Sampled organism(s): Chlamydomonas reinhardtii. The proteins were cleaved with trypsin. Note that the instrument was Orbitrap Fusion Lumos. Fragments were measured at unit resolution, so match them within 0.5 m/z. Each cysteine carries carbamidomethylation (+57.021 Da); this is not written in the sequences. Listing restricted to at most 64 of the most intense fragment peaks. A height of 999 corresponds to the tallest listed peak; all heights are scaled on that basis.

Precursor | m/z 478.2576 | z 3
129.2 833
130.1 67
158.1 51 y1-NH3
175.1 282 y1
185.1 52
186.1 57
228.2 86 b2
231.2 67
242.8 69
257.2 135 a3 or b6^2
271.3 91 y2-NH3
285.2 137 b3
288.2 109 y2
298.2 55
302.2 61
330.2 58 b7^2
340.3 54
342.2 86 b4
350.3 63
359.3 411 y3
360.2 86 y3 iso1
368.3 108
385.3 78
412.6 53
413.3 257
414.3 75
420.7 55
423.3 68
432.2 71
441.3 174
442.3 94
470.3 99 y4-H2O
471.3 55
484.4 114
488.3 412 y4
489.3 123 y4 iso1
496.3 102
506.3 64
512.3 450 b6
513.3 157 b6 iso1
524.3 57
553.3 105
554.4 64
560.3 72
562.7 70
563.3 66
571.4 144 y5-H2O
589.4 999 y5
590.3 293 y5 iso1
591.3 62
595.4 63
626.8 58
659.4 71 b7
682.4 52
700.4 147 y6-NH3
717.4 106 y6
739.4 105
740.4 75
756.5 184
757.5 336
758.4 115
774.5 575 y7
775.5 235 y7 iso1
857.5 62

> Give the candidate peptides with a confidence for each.
* VKGGGLM(+15.99)GQTEAIR: confident